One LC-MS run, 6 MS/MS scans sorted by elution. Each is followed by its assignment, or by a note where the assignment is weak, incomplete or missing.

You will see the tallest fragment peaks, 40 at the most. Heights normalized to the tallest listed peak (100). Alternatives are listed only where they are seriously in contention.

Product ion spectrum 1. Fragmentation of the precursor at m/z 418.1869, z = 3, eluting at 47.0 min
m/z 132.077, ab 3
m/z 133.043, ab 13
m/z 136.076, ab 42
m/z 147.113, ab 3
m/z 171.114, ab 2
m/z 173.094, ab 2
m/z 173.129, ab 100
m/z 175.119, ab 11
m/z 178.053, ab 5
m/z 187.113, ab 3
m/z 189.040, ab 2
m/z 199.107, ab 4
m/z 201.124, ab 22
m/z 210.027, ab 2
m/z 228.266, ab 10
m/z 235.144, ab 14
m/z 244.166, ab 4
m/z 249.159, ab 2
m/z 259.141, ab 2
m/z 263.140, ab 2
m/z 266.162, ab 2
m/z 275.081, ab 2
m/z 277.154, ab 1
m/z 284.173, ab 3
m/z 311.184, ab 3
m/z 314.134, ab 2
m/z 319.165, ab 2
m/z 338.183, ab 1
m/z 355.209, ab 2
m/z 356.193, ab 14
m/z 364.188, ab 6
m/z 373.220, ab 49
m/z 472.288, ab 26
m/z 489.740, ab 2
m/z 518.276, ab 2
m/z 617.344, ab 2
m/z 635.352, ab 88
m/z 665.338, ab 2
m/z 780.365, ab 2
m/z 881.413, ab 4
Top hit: GGC[Carbamidomethyl]PTDFSFHK
Match confidence: 0.90
Calculated mass: 1251.5343 Da; Intensity explained: 7%; Measured neutral mass: 1251.539 Da
Fragment assignments: 133.043 C(cam) immonium; 147.113 y1; 266.162 y2-H2O; 275.081 b3; 284.173 y2; 489.740 y8++; 518.276 y4; 665.338 y5; 780.365 y6; 881.413 y7

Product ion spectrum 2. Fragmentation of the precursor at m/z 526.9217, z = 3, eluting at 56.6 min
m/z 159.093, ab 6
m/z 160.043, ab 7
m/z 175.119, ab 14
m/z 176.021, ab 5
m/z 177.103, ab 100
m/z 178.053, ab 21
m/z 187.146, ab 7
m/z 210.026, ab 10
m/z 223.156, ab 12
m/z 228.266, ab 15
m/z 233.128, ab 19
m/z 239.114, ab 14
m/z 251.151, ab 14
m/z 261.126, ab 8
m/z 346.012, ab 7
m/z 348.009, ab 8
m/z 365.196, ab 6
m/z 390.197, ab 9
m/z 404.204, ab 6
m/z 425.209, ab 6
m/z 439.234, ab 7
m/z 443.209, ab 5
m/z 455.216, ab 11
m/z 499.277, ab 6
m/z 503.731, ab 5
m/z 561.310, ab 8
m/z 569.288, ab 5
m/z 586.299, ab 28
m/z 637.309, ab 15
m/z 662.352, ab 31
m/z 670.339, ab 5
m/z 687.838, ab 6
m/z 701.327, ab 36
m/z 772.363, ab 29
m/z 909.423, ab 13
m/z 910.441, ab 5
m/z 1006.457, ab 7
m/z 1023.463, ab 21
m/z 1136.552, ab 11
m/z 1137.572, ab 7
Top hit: [Carbamidomethyl]-FTHLNHADFTYR
Match confidence: 0.85
Calculated mass: 1577.7375 Da; Intensity explained: 65%; Measured neutral mass: 1577.743 Da
Fragment assignments: 175.119 y1; 177.103 a1; 223.156 HL-CO internal; 239.114 TH internal; 251.151 HL internal; 365.196 HLN internal; 404.204 b6++; 425.209 y10+++; 439.234 y3; 443.209 b3; 455.216 y7++; 503.731 y8-NH3++; 586.299 y4; 637.309 y10++; 670.339 b5; 687.838 y11++; 701.327 y5; 772.363 y6; 909.423 y7; 1023.463 y8; 1136.552 y9

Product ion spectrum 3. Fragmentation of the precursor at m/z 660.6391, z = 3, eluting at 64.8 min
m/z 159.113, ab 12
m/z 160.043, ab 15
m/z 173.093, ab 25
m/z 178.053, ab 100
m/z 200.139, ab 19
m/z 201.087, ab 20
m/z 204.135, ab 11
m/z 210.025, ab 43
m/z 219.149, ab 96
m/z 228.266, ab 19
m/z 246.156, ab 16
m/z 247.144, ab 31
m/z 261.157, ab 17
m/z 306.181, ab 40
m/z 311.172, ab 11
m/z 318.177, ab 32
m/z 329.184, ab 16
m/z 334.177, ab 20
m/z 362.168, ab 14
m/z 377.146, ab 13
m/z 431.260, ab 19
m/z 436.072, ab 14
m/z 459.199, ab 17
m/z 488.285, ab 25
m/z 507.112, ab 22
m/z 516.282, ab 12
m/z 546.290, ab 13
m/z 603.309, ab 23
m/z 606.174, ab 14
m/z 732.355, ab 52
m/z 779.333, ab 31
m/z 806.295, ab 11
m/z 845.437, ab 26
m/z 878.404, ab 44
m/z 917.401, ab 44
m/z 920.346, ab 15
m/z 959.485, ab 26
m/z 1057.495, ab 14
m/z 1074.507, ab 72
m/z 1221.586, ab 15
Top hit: [Carbamidomethyl]-IYLSVGGNSDPYDEEHK
Match confidence: 0.40
Measured neutral mass: 1978.895 Da
Fragment assignments: 306.181 a2; 334.177 b2; 459.199 y7++; 516.282 b4-H2O; 917.401 y7

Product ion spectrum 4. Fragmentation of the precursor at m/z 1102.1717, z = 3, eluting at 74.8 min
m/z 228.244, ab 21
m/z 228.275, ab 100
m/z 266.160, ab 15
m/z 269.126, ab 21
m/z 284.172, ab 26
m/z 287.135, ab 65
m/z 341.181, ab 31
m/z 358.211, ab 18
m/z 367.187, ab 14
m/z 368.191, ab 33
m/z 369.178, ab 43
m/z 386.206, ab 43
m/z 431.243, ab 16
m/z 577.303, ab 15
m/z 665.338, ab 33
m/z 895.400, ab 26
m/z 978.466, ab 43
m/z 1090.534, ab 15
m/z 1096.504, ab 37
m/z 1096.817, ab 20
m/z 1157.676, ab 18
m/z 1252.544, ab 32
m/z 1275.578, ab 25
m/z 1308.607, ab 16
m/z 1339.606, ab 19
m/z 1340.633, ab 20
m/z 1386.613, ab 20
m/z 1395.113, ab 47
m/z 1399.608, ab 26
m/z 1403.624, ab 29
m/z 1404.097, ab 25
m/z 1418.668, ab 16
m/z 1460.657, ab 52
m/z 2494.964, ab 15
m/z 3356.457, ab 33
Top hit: QSAVIQESGSTTHHEVDVFGGC[Carbamidomethyl]PTDFSFHK
Match confidence: 0.90
Calculated mass: 3303.4891 Da; Intensity explained: 57%; Measured neutral mass: 3303.493 Da
Fragment assignments: 266.160 y2-H2O; 269.126 b3-H2O; 284.172 y2; 287.135 b3; 358.211 a4; 368.191 b4-H2O; 369.178 b4-NH3; 386.206 b4; 431.243 y3; 665.338 y5; 895.400 b17-NH3++; 978.466 y8; 1096.504 prec-NH3+++; 1252.544 y11; 1308.607 b13-H2O; 1339.606 y24++; 1395.113 y25-NH3++; 1399.608 y12; 1403.624 y25++

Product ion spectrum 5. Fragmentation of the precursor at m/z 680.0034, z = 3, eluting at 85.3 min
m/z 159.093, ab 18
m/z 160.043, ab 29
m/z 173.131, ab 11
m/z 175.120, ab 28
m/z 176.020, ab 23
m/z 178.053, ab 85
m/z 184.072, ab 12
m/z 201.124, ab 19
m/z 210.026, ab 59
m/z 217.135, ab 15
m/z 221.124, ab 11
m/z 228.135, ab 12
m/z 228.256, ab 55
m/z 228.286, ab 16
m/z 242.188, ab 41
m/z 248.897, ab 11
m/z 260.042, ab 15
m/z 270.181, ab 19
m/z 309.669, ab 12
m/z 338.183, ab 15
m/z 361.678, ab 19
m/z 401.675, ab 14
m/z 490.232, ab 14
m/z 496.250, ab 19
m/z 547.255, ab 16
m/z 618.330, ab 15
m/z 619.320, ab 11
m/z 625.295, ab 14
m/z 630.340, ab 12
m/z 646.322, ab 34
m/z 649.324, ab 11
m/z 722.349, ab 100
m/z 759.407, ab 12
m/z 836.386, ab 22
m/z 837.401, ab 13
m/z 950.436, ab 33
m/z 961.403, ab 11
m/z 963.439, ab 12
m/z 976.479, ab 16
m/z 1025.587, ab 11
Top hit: [Carbamidomethyl]-LTAM[Oxidation]GVLTDINNPEYSAR
Match confidence: 0.75
Measured neutral mass: 2036.988 Da
Fragment assignments: 175.120 y1; 270.181 GVL internal; 361.678 y6++; 490.232 b4; 496.250 y4; 547.255 b5; 618.330 a6; 625.295 y5; 646.322 b6; 722.349 y6; 759.407 b7; 836.386 y7; 950.436 y8

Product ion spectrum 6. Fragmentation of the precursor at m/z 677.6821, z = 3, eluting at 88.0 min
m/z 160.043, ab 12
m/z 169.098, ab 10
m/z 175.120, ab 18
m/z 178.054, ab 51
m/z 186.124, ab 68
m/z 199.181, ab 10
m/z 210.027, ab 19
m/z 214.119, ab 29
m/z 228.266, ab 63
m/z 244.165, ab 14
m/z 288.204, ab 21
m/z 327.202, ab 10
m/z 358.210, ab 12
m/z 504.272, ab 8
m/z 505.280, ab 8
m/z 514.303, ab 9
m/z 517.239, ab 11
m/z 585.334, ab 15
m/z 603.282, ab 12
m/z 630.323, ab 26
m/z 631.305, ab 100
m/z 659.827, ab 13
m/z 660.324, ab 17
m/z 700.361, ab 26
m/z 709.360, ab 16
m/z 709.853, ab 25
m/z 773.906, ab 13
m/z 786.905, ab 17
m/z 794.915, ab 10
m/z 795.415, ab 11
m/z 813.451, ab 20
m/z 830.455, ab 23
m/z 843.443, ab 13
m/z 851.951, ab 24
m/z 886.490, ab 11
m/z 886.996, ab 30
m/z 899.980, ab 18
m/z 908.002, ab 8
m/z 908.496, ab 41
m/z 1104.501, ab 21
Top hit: M[Oxidation]LLEHTYEAIIDAGVNPK with an M+1 precursor
Match confidence: 0.70
Also possible: M[Oxidation]ILEHTYEAIIDAGVNPK with an M+1 precursor (0.20)
Measured neutral mass: 2030.024 Da (M+1 peak)
Fragment assignments (first sequence): 244.165 y2; 358.210 y3; 514.303 y5; 517.239 b8++; 585.334 y6; 700.361 y7; 813.451 y8; 1104.501 b9

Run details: Species of origin: Temnothorax nylanderi. Proteins were cut into peptides with trypsin. Fragmentation by HCD; spectra measured on Q Exactive HF.